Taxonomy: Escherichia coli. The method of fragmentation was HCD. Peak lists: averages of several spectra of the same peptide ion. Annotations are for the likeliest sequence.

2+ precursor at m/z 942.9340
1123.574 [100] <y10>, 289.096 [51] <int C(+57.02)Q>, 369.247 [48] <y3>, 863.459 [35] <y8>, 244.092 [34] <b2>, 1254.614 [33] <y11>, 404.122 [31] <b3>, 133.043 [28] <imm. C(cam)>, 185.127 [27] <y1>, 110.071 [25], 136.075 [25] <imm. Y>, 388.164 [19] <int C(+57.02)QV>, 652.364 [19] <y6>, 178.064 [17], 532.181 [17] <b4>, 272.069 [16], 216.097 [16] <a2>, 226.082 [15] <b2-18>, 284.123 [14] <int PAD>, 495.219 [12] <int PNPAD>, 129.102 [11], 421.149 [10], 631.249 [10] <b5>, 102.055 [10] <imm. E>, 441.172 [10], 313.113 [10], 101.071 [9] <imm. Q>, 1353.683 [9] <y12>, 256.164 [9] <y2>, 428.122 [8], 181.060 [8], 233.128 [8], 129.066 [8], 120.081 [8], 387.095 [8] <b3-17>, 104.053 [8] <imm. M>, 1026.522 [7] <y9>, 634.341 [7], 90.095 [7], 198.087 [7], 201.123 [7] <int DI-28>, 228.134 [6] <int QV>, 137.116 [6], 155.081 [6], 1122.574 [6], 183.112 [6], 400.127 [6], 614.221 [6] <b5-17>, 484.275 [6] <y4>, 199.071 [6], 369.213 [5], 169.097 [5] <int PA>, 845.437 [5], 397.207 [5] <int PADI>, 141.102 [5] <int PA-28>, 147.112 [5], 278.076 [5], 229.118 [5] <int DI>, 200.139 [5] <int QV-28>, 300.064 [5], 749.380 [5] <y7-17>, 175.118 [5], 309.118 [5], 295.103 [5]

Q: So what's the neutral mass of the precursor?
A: Using (m/z − 1.00728) × 2, the mass is 1883.853 Da.

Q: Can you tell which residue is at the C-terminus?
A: Arginine [R].

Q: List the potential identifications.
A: NEC(+57.02)QVMPYPNPADIAR(+10.01)
Estimated confidence: 99%
Could also be: none